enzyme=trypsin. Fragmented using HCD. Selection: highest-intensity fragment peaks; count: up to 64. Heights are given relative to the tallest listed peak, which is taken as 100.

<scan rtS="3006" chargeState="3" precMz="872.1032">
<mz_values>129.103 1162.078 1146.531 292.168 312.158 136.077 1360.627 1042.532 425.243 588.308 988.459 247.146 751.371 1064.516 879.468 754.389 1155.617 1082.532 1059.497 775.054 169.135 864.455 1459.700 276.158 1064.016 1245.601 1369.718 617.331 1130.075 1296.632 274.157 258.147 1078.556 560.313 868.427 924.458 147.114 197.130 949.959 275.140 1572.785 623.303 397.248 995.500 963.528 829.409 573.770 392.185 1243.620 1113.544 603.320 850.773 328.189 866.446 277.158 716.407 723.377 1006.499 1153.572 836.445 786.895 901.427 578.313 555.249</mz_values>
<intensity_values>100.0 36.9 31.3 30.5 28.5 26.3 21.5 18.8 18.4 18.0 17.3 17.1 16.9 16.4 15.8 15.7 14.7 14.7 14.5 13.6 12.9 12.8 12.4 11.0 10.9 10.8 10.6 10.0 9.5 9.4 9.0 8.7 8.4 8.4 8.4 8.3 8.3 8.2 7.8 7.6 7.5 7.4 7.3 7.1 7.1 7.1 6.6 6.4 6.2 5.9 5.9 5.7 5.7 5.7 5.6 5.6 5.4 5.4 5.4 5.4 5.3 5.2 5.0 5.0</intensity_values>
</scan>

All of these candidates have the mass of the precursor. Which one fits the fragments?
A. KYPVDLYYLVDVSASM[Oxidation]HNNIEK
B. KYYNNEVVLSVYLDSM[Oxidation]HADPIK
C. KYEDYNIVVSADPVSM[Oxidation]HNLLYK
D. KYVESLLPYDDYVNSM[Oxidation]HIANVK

KYPVDLYYLVDVSASM[Oxidation]HNNIEK, choice A. Matching the b and y ions to the spectrum gives 30 for A, 4 for B, 4 for C and 4 for D.

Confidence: confident, 99%
Matched peaks:
ion	m/z
y(1)	147.114
y(2)	276.158
y(5)	617.331
y(6)	754.389
y(7)	901.427
y(8)	988.459
y(9)	1059.497
y(10)	1146.531
y(10)²⁺	573.770
y(11)	1245.601
y(11)²⁺	623.303
y(12)	1360.627
y(13)	1459.700
y(14)	1572.785
y(14)²⁺	786.895
y(15)²⁺	868.427
y(16)²⁺	949.959
y(17)²⁺	1006.499
y(18)²⁺	1064.016
y(20)²⁺	1162.078
y(20)³⁺	775.054
y(21)²⁺	1243.620
y(21)³⁺	829.409
b(2)	292.168
b(5)	603.320
b(6)	716.407
b(7)	879.468
b(8)	1042.532
b(9)	1155.617
b(9)²⁺	578.313
b(11)	1369.718
b(19)²⁺	1113.544
y(1)-H2O	129.103
y(2)-H2O	258.147
y(8)-CH4SO	924.458
y(9)-CH4SO	995.500
y(10)-CH4SO	1082.532
y(12)-CH4SO	1296.632
y(20)-CH4SO²⁺	1130.075
y(20)-NH3²⁺	1153.572
b(2)-H2O	274.157
b(2)-NH3	275.140
precursor-CH4SO³⁺	850.773
internal PV-CO	169.135
internal PV	197.130
internal LY	277.158
internal PVD	312.158
internal VDL	328.189
internal DLY	392.185
internal PVDL	425.243
internal DLYY	555.249
internal PVDLY	588.308
internal PVDLYY	751.371
imm. Y	136.077
y(18)²⁺+i	1064.516